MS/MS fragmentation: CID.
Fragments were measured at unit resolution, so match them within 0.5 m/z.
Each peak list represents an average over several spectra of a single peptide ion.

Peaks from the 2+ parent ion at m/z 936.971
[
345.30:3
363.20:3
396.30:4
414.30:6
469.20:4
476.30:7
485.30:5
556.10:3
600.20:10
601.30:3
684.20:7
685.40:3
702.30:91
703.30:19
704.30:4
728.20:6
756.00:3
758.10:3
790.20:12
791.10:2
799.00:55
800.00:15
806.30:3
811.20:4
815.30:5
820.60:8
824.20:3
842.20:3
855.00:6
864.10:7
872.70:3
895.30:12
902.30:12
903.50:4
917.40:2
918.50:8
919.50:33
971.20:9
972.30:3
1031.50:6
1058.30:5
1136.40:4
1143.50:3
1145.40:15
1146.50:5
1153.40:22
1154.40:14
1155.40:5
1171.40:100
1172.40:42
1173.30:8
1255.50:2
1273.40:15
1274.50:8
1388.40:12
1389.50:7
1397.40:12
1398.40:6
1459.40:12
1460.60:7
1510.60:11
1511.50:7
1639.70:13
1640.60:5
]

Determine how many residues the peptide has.
16 residues long.

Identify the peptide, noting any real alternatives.
YIHADKNESIPEIESK
Assignment confidence: secure

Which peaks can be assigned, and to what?
y3 at 363.20; y4 at 476.30; y6 at 702.30; y7 at 815.30; y8 at 902.30; y9 at 1031.50; y10 at 1145.40; y11 at 1273.40; y12 at 1388.40; y13 at 1459.40; y14²⁺ at 799.00; b5 at 600.20; b6 at 728.20; b7 at 842.20; b8 at 971.20; b9 at 1058.30; b10 at 1171.40; b12 at 1397.40; b13 at 1510.60; b14 at 1639.70; y6-H2O at 684.20; y11-H2O at 1255.50; b7-H2O at 824.20; b10-H2O at 1153.40; a10 at 1143.50; b5 iso1 at 601.30; y6 iso1 at 703.30; b8 iso1 at 972.30; y10 iso1 at 1146.50; b10 iso1 at 1172.40; y11 iso1 at 1274.50; y12 iso1 at 1389.50; b12 iso1 at 1398.40; y13 iso1 at 1460.60; b13 iso1 at 1511.50; b14 iso1 at 1640.60

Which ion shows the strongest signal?
m/z 1171.40 represents b10, namely the first 10 residues (YIHADKNESI), charge 1+.

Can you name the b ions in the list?
b5, b6, b7, b8, b9, b10, b12, b13 and b14.

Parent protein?
Aromatic amino acid aminotransferase C56E4.03 (SPAC56E4.03, O14192), residues 400 to 415.

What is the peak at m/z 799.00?
The ion y14²⁺ gives the peak at m/z 799.00; it corresponds to the last 14 residues (HADKNESIPEIESK), charge 2+.